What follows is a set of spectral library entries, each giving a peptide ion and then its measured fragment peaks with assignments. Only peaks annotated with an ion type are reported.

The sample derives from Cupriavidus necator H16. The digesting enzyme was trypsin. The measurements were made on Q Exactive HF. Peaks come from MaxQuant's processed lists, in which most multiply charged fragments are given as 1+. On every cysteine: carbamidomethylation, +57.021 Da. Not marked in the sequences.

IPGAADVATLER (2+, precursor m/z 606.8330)
101.072 (76) = GA-28 internal
102.055 (51) = imm. E
112.087 (43) = imm. R-17
115.087 (50) = AA-28 internal
127.087 (302) = PG-28 internal
129.066 (61) = GA internal
143.081 (50) = AA internal
155.082 (927) = PG internal
158.092 (39) = y(1)-17
175.119 (431) = y(1)
183.149 (283) = a(2)
187.145 (57) = TL-28 internal
211.144 (134) = b(2)
215.139 (34) = TL internal
226.119 (866) = PGA internal
268.166 (94) = b(3)
287.136 (51) = y(2)-17
297.156 (290) = PGAA internal
304.162 (67) = y(2)
311.209 (79) = a(4)
315.130 (62) = GAAD internal
339.203 (58) = b(4)
412.183 (343) = PGAAD internal
417.247 (43) = y(3)
511.254 (36) = PGAADV internal
518.292 (115) = y(4)
589.331 (510) = y(5)
688.400 (572) = y(6)
803.425 (412) = y(7)
874.462 (428) = y(8)
1002.521 (999) = y(10)
1099.579 (283) = y(11)
Assignment confidence: 0.99

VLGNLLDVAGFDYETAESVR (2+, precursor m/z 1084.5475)
172.071 (155) = GN internal
175.120 (382) = y(1)
185.165 (377) = a(2)
213.160 (281) = b(2)
285.157 (511) = LGN internal
361.219 (195) = y(3)
367.194 (132) = b(4)-17
384.224 (249) = b(4)
398.241 (169) = LGNL internal
954.444 (202) = y(8)
1069.471 (193) = y(9)
1273.565 (997) = y(11)
1344.610 (999) = y(12)
1558.681 (352) = y(14)
1671.789 (208) = y(15)
Assignment confidence: 0.99

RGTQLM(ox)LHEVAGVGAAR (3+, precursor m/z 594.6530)
101.072 (19) = imm. Q
102.056 (22) = imm. E
110.072 (999) = imm. H
112.087 (36) = imm. R-17
115.086 (26) = AA-28 internal
143.081 (19) = AA internal
157.109 (25) = y(1)-18
158.092 (52) = b(3)^2
175.119 (171) = y(1)
223.155 (54) = LH-28 internal
229.130 (23) = y(2)-17
239.115 (34) = HE-28 internal
251.149 (22) = LH internal
267.110 (83) = HE internal
374.216 (54) = y(4)
443.236 (52) = b(4)
456.252 (30) = y(5)-17
473.280 (31) = y(5)
477.253 (47) = b(8)^2
513.273 (18) = y(6)-17
530.304 (168) = y(6)
556.324 (119) = b(5)
601.342 (344) = y(7)
639.355 (44) = b(6)-64
700.410 (302) = y(8)
703.353 (67) = b(6)
752.442 (89) = b(7)-64
788.446 (68) = a(7)
816.433 (116) = b(7)
829.453 (296) = y(9)
966.511 (37) = y(10)
1018.537 (56) = b(9)-64
1082.538 (72) = b(9)
Assignment confidence: 0.99

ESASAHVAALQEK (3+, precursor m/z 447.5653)
101.072 (170) = imm. Q
102.055 (354) = a(1)
110.072 (999) = imm. H
129.103 (366) = y(1)-18
130.086 (160) = y(1)-17
147.113 (243) = y(1)
189.087 (69) = a(2)
199.072 (198) = b(2)-18
242.150 (60) = VAA internal
258.144 (131) = y(2)-18
276.156 (111) = y(2)
278.126 (83) = SAH-18 internal
296.134 (275) = SAH internal
387.188 (94) = y(3)-17
404.215 (57) = y(3)
517.295 (61) = y(4)
588.333 (79) = y(5)
659.371 (204) = y(6)
758.435 (162) = y(7)
Assignment confidence: 0.99